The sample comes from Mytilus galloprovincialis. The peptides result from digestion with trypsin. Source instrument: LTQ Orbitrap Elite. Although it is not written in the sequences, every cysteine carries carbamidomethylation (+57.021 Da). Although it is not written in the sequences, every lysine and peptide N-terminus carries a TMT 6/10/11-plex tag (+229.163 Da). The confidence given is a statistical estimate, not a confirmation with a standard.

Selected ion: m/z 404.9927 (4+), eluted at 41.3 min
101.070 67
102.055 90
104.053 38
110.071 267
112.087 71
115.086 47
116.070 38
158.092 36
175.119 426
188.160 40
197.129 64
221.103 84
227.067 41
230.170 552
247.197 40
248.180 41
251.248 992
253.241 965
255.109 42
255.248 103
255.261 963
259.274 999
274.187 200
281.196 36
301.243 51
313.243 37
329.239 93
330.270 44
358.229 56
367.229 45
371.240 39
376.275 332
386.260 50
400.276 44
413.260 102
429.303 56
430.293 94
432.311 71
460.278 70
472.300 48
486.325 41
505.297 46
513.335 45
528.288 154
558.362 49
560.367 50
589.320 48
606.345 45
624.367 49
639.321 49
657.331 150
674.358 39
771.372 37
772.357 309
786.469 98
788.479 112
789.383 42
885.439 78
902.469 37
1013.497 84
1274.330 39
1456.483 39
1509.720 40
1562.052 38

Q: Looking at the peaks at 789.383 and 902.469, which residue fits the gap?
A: The difference is 113.086, which corresponds to leucine or isoleucine (L/I), residue mass 113.084.

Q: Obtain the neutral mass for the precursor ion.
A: M = (m/z − 1.00728) × 4 = 1615.942 Da.

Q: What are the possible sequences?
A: KQIDEDRVR (99%)

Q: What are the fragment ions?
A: 230.17 [whole tag], 175.12 [y1], 772.36 [y6-NH3], 274.19 [y2], 528.29 [y4-NH3], 657.33 [y5-NH3], 413.26 [y3-NH3], 102.06 [immonium E], 1013.50 [y8-NH3], 885.44 [y7-NH3], 112.09 [immonium R-NH3], 101.07 [immonium Q], 472.30 [b4++], 789.38 [y6], 674.36 [y5], 902.47 [y7], 771.37 [y6-H2O], 158.09 [y1-NH3]

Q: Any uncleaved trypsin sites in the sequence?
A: missed=2; after K1 and R7.

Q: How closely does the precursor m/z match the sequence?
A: Calculated m/z 404.9926 implies an error of +0.3 ppm.